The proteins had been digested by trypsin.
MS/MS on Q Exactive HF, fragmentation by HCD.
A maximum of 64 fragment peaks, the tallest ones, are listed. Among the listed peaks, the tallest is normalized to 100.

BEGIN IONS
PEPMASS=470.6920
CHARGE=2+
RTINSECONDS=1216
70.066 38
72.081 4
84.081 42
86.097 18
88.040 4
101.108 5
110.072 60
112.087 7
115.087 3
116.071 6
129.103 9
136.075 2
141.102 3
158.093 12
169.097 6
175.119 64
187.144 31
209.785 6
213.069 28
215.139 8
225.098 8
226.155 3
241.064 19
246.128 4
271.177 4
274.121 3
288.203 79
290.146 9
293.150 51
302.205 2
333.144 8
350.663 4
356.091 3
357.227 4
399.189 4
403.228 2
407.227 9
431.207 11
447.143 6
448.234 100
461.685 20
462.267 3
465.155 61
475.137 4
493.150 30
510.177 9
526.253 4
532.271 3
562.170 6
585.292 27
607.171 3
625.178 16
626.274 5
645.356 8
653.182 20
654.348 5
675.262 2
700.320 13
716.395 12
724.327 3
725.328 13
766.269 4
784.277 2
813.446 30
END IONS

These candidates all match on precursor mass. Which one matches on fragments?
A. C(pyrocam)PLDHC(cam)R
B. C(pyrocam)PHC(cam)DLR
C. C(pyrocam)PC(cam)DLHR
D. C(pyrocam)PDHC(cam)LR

Choice D (C(pyrocam)PDHC(cam)LR).

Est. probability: 0.90
Fragment matches: imm. P 70.07; imm. L/I 86.10; imm. D 88.04; imm. H 110.07; imm. R-NH3 112.09; y1-NH3 158.09; y1 175.12; a2 213.07; b2 241.06; internal C(cam)L-CO 246.13; y2-NH3 271.18; internal C(cam)L 274.12; y2 288.20; y4 2+ 293.15; y5 2+ 350.66; b3 356.09; y6 2+ 399.19; y3-NH3 431.21; y3 448.23; precursor-H2O 2+ 461.69; a4 465.16; b4-H2O 475.14; b4 493.15; internal PDHC(cam) 510.18; y4 585.29; b5 653.18; y5 700.32; b6 766.27